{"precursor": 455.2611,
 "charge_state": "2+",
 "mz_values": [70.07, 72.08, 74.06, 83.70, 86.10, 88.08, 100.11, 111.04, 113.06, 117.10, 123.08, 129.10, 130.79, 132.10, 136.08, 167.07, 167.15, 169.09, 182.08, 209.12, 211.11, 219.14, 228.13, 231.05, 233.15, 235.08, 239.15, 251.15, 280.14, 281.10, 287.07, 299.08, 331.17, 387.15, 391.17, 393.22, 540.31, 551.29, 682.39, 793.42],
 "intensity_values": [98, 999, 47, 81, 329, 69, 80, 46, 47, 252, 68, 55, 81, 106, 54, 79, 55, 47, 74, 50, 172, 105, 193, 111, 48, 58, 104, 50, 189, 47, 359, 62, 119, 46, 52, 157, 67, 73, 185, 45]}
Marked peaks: y1 at 132.10, y2 at 233.15, y5 at 540.31, y7 at 682.39, b2 at 228.13, y8-NH3 at 793.42, b2-NH3 at 211.11, int. HL at 251.15, int. AAH at 280.14, int. AAHL at 393.22, immonium V at 72.08, immonium T at 74.06, immonium L/I at 86.10
First choice: VQAAHLGTL [high, 99%]
Elemental formula: C40H68N12O12; Monoisotopic mass: 908.5080 Da; Mass error: -0.3 ppm; Share of listed intensity explained: 52%; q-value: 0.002; Protein match: E3 ubiquitin-protein ligase UBR4 (UBR4, Q5T4S7); Protein positions: 1265-1273; Protein's organism: Homo sapiens; Measured neutral mass: 908.508 Da

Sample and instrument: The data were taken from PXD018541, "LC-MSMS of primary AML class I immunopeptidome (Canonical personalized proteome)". Material from Homo sapiens was analysed. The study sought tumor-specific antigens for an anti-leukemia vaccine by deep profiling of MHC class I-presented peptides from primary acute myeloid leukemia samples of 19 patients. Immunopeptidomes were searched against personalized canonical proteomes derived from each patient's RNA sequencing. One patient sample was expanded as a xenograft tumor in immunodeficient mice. The sample: material: leukemic blasts; clinical group: acute myeloid leukemia; extract: MHC class I peptides. No protease was used to prepare these peptides. Instrument for these spectra: Q Exactive HF.